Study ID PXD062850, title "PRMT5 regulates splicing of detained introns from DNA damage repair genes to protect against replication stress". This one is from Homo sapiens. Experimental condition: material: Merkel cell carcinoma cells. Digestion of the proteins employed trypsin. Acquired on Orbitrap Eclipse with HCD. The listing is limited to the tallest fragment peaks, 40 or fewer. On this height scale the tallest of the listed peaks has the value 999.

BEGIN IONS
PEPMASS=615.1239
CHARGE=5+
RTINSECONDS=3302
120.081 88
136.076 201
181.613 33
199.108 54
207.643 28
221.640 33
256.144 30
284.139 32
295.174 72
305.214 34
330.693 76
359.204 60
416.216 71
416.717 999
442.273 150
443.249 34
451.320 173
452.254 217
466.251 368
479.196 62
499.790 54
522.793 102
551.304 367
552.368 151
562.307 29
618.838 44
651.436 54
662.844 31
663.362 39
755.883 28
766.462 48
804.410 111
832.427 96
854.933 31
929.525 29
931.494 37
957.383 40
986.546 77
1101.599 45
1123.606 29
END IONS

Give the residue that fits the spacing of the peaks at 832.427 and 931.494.
The spacing comes out at 99.067. That corresponds to valine (V), residue mass 99.068.

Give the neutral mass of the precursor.
The value is 3070.583 Da, the product of (m/z − 1.00728) and 5.

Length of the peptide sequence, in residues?
The peptide is 22 residues long.

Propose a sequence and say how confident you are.
(tmtpro)-HFAGDVLGYVTPWNSHGYDVTK(tmtpro), probability 0.99

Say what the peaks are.
120.081 → F immonium
136.076 → Y immonium
199.108 → internal TP
221.640 → b1^2+
256.144 → internal PW-CO
284.139 → internal PW
295.174 → b2^2+
305.214 → whole tag
330.693 → b3^2+
359.204 → b4^2+
416.717 → b5^2+
442.273 → b1
451.320 → y1
466.251 → b6^2+
522.793 → b7^2+
551.304 → b8^2+
552.368 → y2
562.307 → y7^2+
651.436 → y3
662.844 → y9^2+
755.883 → y10^2+
766.462 → y4
804.410 → y11^2+
832.427 → b5
854.933 → y12^2+
929.525 → y5
931.494 → b6
986.546 → y6
1101.599 → b8
1123.606 → y7